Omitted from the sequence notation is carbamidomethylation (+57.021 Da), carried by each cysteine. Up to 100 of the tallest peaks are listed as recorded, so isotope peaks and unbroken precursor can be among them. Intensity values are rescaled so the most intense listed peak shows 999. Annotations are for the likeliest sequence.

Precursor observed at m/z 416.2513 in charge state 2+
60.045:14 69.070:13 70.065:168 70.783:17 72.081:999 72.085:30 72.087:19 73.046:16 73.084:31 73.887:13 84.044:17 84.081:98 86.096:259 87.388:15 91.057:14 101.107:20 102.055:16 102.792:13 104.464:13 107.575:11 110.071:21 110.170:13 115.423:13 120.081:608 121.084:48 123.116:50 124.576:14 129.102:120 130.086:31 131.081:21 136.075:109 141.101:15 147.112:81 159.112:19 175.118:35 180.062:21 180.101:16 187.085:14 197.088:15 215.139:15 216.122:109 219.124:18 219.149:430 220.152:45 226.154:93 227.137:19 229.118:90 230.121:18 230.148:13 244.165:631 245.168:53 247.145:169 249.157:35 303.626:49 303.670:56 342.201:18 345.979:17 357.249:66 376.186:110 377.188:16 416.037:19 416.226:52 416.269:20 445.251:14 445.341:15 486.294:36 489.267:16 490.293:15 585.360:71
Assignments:
m/z 147.112: y1
m/z 244.165: y2
m/z 357.249: y3
m/z 486.294: y4
m/z 585.360: y5
m/z 247.145: b2
m/z 129.102: y1-18
m/z 130.086: y1-17
m/z 226.154: y2-18
m/z 227.137: y2-17
m/z 219.149: a2
m/z 229.118: int(VE)
m/z 342.201: int(VEI)
m/z 376.186: int(FVE)
m/z 489.267: int(FVEI)
m/z 70.065: immonium P
m/z 72.081: immonium V
m/z 84.044: immonium E-18
m/z 84.081: immonium K-17
m/z 86.096: immonium L/I
m/z 101.107: immonium K
m/z 102.055: immonium E
m/z 120.081: immonium F
m/z 121.084: immonium F 13C
m/z 220.152: a2 13C
m/z 230.121: int(VE) 13C
m/z 245.168: y2 13C
m/z 377.188: int(FVE) 13C
Sequence: VFVEIPK
Posterior probability: 0.98
Modified residues: none
Elemental formula: C41H66N8O10
Calculated monoisotopic mass: 830.4902 Da
Error: -2.6 ppm
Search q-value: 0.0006
From protein: GDNF-inducible zinc finger protein 1 (GZF1, Q9H116)
Location: 231-237
Organism: Homo sapiens
Observed mass: 830.488 Da

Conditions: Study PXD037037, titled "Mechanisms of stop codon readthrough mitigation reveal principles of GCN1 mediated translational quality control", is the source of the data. Species listed for the study: Caenorhabditis elegans and Homo sapiens. Protein cleavage by trypsin. Instrument: Q Exactive HF, HCD.